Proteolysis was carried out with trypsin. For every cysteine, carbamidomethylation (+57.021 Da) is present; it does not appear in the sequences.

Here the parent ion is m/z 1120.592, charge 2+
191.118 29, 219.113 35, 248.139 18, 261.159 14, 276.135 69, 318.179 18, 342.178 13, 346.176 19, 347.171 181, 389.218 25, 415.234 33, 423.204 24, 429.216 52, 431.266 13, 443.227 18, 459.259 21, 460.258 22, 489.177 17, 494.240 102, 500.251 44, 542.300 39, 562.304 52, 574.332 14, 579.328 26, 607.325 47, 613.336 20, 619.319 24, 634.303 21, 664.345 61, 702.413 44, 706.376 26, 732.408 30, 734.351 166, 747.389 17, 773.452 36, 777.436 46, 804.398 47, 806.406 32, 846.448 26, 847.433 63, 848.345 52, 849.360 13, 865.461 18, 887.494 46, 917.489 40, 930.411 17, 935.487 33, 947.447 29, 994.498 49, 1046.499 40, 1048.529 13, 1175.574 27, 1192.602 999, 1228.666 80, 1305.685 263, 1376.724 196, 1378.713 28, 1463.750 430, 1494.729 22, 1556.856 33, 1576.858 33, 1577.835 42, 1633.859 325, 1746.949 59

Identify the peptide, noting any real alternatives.
AFQFLGLSALPTFICNDVVK (0.99)

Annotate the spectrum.
y10: 1192.602
y13: 1463.750
y15: 1633.859
y11: 1305.685
y12: 1376.724
b3: 347.171
y6: 734.351
b4: 494.240
b12-H2O: 1228.666
internal FQ: 276.135
y7: 847.433
b6: 664.345
y16: 1746.949
y8: 994.498
b5: 607.325
b7: 777.436
b9-H2O: 917.489
b2: 219.113
a2: 191.118
y10-NH3: 1175.574
b8-H2O: 846.448
a5: 579.328
internal QFL: 389.218
internal FQF: 423.204
internal LPTF: 459.259
internal PTF: 346.176
internal FQ-CO: 248.139
y16-NH3++: 865.461
internal FLG: 318.179
internal CNDV: 489.177
internal FL: 261.159
internal FLGL: 431.266

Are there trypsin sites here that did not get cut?
None.